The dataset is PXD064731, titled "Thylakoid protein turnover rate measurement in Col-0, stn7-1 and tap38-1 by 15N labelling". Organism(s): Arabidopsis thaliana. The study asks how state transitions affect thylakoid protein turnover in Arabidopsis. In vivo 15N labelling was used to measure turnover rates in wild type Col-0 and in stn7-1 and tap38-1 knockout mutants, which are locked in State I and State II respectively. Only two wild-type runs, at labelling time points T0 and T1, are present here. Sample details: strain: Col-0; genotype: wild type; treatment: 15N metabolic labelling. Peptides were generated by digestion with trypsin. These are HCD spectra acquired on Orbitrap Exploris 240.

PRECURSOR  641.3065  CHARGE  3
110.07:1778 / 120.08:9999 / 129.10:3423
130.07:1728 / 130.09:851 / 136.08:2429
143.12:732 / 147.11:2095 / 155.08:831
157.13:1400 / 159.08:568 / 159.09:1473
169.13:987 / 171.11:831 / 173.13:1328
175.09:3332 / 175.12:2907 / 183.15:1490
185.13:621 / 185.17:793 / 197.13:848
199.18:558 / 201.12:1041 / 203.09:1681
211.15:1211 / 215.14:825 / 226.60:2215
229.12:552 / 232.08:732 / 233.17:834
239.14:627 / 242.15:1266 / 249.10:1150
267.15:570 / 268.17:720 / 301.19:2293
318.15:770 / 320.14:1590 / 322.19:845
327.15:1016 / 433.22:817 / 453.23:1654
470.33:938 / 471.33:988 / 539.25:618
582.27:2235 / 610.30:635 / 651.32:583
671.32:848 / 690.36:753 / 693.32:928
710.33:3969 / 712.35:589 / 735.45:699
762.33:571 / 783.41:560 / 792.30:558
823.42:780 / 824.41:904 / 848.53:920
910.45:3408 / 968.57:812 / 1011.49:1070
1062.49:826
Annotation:
- 175.12: y1
- 322.19: y2
- 453.23: y3
- 582.27: y4
- 823.42: y6
- 910.45: y7
- 1011.49: y8
- 710.33: b7
- 155.08: b2-CH4SO
- 120.08: Imm-F
Likeliest peptide: M[Oxidation]ASTFVGNSTSIQEMFR [very likely]
Mods: oxidation on M1 | Calculated monoisotopic mass: 1920.8710 Da | Matched intensity: 32% | Backbone bonds with an ion: 8 of 16 | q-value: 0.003 | Order not fixed by the main ion series: M1-G7, N8-S9, I12-Q13